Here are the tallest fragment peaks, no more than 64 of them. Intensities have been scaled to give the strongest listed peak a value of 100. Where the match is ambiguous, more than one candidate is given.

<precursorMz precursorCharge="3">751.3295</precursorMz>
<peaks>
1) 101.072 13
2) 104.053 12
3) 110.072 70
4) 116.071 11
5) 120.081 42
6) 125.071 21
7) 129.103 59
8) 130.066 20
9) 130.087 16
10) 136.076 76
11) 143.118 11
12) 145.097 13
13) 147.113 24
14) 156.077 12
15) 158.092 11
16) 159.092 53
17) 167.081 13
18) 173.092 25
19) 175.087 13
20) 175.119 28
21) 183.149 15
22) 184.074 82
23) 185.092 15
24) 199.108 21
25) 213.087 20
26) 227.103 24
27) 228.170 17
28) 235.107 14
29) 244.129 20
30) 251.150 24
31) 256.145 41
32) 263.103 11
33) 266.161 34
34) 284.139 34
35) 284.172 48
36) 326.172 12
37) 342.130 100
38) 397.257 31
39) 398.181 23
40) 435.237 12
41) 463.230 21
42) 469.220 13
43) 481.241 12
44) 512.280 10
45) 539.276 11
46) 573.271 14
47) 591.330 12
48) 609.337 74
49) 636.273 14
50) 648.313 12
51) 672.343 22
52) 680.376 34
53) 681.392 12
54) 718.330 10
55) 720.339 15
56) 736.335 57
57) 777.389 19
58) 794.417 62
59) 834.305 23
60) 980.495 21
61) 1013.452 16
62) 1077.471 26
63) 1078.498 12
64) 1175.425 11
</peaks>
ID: KVS[Phospho]M[Oxidation]EYPEDPWNAPDLHK
Assignment confidence: very strong, 99%
Other candidates: n/a
Elemental formula: C97H143N24O34PS | Monoisotopic mass: 2250.9657 Da | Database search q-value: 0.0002 | Measured neutral mass: 2250.967 Da | Residues whose order the peaks leave open: K1-V2, S3-Y6, P7-D9
Identified fragments:
<peaks>
1) 101.072 13 unknown
2) 104.053 12 imm(M)
3) 110.072 70 imm(H)
4) 116.071 11 unknown
5) 120.081 42 unknown
6) 125.071 21 unknown
7) 129.103 59 y1-H2O+
8) 130.066 20 unknown
9) 130.087 16 y1-NH3+
10) 136.076 76 imm(Y)
11) 143.118 11 unknown
12) 145.097 13 unknown
13) 147.113 24 y1+
14) 156.077 12 unknown
15) 158.092 11 unknown
16) 159.092 53 imm(W)
17) 167.081 13 unknown
18) 173.092 25 unknown
19) 175.087 13 unknown
20) 175.119 28 unknown
21) 183.149 15 unknown
22) 184.074 82 unknown
23) 185.092 15 internal DP-CO
24) 199.108 21 internal PE-CO
25) 213.087 20 internal DP
26) 227.103 24 internal PE
27) 228.170 17 b2+
28) 235.107 14 unknown
29) 244.129 20 unknown
30) 251.150 24 internal LH
31) 256.145 41 internal PW-CO
32) 263.103 11 unknown
33) 266.161 34 y2-H2O+
34) 284.139 34 internal PW
35) 284.172 48 y2+
36) 326.172 12 internal PDL
37) 342.130 100 internal PED
38) 397.257 31 y3+
39) 398.181 23 internal PWN
40) 435.237 12 unknown
41) 463.230 21 internal PDLH
42) 469.220 13 internal PWNA
43) 481.241 12 unknown
44) 512.280 10 y4+
45) 539.276 11 y9++
46) 573.271 14 b5-H3PO4+
47) 591.330 12 y5-H2O+
48) 609.337 74 y5+
49) 636.273 14 unknown
50) 648.313 12 unknown
51) 672.343 22 unknown
52) 680.376 34 y6+
53) 681.392 12 unknown
54) 718.330 10 unknown
55) 720.339 15 unknown
56) 736.335 57 b6-H3PO4+
57) 777.389 19 y7-NH3+
58) 794.417 62 y7+
59) 834.305 23 b6+
60) 980.495 21 y8+
61) 1013.452 16 y17-H3PO4++
62) 1077.471 26 b9-H3PO4+
63) 1078.498 12 unknown
64) 1175.425 11 b9+
</peaks>

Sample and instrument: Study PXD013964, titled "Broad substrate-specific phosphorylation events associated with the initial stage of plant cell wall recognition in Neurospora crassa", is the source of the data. Sample organism: Neurospora crassa. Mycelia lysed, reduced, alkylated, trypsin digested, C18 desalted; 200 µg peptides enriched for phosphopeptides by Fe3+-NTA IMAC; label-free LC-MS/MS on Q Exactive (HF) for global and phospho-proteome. Experimental condition: strain: FGSC 2489; genotype: wild type; medium: Vogel's salts, pre-grown on 2% sucrose; treatment: D-galacturonic acid + L-rhamnose; dose: 1 mM each; time: 2 minute; extract: IMAC phosphopeptide enrichment. enzyme=trypsin.